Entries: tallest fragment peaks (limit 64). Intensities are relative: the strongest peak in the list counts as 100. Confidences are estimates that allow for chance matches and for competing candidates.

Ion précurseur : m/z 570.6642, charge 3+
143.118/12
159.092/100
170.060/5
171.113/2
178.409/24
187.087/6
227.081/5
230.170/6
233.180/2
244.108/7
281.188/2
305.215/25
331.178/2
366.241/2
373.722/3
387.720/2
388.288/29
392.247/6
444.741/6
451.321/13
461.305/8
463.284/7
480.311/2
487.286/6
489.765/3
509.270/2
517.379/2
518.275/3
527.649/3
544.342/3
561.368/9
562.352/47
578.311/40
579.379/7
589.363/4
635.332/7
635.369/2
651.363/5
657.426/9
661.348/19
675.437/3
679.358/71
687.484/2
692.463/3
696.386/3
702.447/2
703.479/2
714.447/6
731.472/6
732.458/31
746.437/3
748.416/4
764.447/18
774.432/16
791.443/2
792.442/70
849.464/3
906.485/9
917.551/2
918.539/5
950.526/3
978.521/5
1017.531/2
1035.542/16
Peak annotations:
451.321: y1
562.352: y2
675.437: y3
732.458: y4
918.539: y5
392.247: b1
463.284: b2
578.311: b3
679.358: b4
792.442: b5
978.521: b6
1035.542: b7
544.342: y2-H2O
657.426: y3-H2O
714.447: y4-H2O
651.363: y9-NH3++
661.348: b4-H2O
774.432: b5-H2O
1017.531: b7-H2O
764.447: a5
950.526: a6
143.118: internal GI-CO
171.113: internal GI
244.108: internal WG
159.092: immonium W
305.215: intact tag
Hits: {"[+304.2071]-SADTLWGIQ[-17.0265]K[+304.2071]": "60%", "something else": "40%"}

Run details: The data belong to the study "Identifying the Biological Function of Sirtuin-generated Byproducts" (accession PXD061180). Species sampled: Homo sapiens. The sample: strain: HCT116; material: cell lysate; extract: soluble fraction after 48-58 °C heat gradient; multiplexed treatments: water control, O-acetyl-ADP-ribose, ADP-ribose, nicotinamide, NAD, AMP (1 mM each). The proteins were cleaved with trypsin. The peptide ions were fragmented by HCD; the mass spectrometer was Orbitrap Fusion Lumos.